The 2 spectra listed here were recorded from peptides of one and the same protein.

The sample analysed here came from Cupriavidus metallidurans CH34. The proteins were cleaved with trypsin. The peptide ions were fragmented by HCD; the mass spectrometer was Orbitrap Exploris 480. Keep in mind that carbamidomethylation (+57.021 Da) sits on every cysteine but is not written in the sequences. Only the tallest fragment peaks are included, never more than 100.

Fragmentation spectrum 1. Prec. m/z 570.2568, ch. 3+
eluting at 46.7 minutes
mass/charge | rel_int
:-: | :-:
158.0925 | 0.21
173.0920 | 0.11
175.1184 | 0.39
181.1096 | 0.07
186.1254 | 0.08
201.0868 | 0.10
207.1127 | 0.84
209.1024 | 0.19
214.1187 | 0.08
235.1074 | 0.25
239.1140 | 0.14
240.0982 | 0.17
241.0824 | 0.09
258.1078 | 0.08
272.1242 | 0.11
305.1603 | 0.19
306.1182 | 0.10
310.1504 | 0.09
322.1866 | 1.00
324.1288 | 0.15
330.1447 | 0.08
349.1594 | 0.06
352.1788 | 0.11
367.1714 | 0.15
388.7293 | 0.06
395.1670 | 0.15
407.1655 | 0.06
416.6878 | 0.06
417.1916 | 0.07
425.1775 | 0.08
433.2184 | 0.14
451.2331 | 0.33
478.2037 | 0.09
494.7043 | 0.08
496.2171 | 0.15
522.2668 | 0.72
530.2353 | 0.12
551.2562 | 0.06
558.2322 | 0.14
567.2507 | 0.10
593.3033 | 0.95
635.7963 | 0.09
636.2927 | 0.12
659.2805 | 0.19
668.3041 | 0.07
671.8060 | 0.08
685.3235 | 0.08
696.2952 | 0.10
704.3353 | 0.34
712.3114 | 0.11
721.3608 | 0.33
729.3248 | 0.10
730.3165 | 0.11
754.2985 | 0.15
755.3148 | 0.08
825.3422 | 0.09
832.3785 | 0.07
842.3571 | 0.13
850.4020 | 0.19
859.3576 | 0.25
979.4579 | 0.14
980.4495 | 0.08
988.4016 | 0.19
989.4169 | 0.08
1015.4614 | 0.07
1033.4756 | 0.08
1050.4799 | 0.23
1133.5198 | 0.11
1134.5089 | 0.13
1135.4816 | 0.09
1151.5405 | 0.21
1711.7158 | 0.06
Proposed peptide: YADAHTAEEQAAEFR - 0.99
Ion assignments: {"158.0925": "y1-NH3", "173.0920": "internal TA", "175.1184": "y1", "181.1096": "internal AH-CO", "201.0868": "internal AE", "207.1127": "a2", "209.1024": "internal AH", "235.1074": "b2", "239.1140": "internal HT", "240.0982": "internal EQ-H2O", "258.1078": "internal EQ", "272.1242": "internal AAE", "305.1603": "y2-NH3", "310.1504": "internal AHT", "322.1866": "y2", "324.1288": "internal DAH", "330.1447": "b6^2+", "352.1788": "y6-H2O^2+", "395.1670": "internal ADAH", "417.1916": "y7-NH3^2+", "425.1775": "internal DAHT", "433.2184": "y3-H2O", "451.2331": "y3", "494.7043": "b9^2+", "522.2668": "y4", "530.2353": "a5", "558.2322": "b5", "593.3033": "y5", "635.7963": "y11-H2O^2+", "636.2927": "y11-NH3^2+", "659.2805": "b6", "671.8060": "y12-NH3^2+", "704.3353": "y6-NH3", "712.3114": "b7-H2O", "721.3608": "y6", "729.3248": "y13-NH3^2+", "730.3165": "b7", "850.4020": "y7", "859.3576": "b8", "979.4579": "y8", "988.4016": "b9", "1033.4756": "y9-NH3", "1050.4799": "y9", "1133.5198": "y10-H2O", "1134.5089": "y10-NH3", "1151.5405": "y10"}

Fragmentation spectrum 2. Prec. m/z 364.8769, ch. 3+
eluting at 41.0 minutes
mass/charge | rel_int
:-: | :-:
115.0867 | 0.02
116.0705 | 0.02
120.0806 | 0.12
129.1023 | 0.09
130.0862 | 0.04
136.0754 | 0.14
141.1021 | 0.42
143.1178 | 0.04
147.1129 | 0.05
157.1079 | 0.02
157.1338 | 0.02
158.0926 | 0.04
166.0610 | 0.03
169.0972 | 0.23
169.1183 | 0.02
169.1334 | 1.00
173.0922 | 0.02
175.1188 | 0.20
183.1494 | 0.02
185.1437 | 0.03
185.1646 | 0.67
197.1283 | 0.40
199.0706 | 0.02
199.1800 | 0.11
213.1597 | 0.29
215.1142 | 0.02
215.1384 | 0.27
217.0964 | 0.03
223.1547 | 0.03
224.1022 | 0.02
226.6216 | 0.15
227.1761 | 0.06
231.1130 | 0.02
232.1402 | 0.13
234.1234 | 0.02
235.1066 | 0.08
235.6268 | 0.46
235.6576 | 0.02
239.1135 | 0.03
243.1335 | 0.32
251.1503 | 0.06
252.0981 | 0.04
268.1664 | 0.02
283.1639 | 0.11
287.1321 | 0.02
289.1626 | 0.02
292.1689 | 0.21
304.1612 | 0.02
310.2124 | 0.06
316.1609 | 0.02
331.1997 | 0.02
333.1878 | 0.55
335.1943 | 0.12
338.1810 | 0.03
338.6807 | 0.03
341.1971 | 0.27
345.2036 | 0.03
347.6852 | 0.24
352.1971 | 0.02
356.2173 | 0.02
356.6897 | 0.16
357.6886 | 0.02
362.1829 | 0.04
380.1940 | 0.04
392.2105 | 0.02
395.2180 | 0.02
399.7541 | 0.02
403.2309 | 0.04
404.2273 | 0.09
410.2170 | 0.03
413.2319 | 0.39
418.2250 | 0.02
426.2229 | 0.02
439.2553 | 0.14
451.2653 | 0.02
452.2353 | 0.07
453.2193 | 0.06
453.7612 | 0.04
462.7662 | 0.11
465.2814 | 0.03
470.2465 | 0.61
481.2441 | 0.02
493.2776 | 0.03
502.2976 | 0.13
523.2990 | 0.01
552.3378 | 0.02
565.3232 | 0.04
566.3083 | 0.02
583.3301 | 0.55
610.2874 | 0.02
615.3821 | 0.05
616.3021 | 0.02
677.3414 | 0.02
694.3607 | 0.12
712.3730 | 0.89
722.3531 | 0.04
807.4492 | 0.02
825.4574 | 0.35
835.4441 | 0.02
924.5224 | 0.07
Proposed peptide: APVIEIHTGR - 0.99
Ion assignments: {"141.1021": "a2", "157.1079": "y1-H2O", "158.0926": "y1-NH3", "169.0972": "b2", "169.1334": "internal PV-CO", "175.1188": "y1", "185.1646": "internal VI-CO", "197.1283": "internal PV", "213.1597": "internal VI", "215.1142": "y2-NH3", "215.1384": "internal IE-CO", "223.1547": "internal IH-CO", "226.6216": "y4-H2O^2+", "232.1402": "y2", "235.6268": "y4^2+", "239.1135": "internal HT", "243.1335": "internal IE", "251.1503": "internal IH", "268.1664": "b3", "283.1639": "y5-H2O^2+", "292.1689": "y5^2+", "310.2124": "internal PVI", "316.1609": "y3-NH3", "333.1878": "y3", "341.1971": "y9^3+", "347.6852": "y6-H2O^2+", "352.1971": "internal IHT", "356.2173": "internal IEI", "356.6897": "y6^2+", "362.1829": "internal EIH-H2O", "380.1940": "internal EIH", "404.2273": "y7-H2O^2+", "413.2319": "y7^2+", "439.2553": "internal PVIE", "452.2353": "y4-H2O", "453.2193": "y4-NH3", "453.7612": "y8-H2O^2+", "462.7662": "y8^2+", "470.2465": "y4", "493.2776": "internal IEIH", "552.3378": "internal PVIEI", "565.3232": "y5-H2O", "566.3083": "y5-NH3", "583.3301": "y5", "694.3607": "y6-H2O", "712.3730": "y6", "807.4492": "y7-H2O", "825.4574": "y7", "924.5224": "y8"}

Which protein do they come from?
Pyridoxine 5'-phosphate synthase (pdxJ, Q1LKN4).

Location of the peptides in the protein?
APVIEIHTGR (155-164), YADAHTAEEQAAEFR (165-179).

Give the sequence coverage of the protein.
Sequence coverage is 10% (25 of 260 residues).